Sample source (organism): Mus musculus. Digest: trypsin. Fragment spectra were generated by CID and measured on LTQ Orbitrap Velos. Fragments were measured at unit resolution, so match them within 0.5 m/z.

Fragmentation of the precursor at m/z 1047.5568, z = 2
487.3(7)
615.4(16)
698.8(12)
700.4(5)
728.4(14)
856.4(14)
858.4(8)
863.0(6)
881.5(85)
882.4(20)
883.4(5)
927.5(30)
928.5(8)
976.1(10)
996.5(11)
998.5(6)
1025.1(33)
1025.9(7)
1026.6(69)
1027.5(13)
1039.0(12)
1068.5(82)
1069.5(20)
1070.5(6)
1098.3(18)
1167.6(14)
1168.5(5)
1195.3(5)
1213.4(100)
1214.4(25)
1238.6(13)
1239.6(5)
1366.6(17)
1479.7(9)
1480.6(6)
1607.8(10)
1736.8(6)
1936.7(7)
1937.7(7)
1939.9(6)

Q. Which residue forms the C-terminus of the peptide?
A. That is arginine (R).

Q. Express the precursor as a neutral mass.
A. 2093.099 Da, i.e. (m/z − 1.00728) × 2.

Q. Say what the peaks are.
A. 858.4: y7+; 1068.5: y9+ +PI; 1167.6: y10+ +V; 1238.6: y11+ +A; 1366.6: y12+ +Q; 1479.7: y13+ +I; 1607.8: y14+ +Q; 1736.8: y15+ +E; 487.3: b2+ +[TMT6plex]-QE; 615.4: b3+ +Q; 728.4: b4+ +I; 856.4: b5+ +Q; 927.5: b6+ +A; 1026.6: b7+ +V; 700.4: a4+; 998.5: a7+; 928.5: b6+ isotope; 1027.5: b7+ isotope; 1069.5: y9+ isotope; 1168.5: y10+ isotope; 1239.6: y11+ isotope; 1480.6: y13+ isotope

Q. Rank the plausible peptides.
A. [TMT6plex]-QEQIQAVPIANC[Nethylmaleimide]QAAR
P(correct): 0.99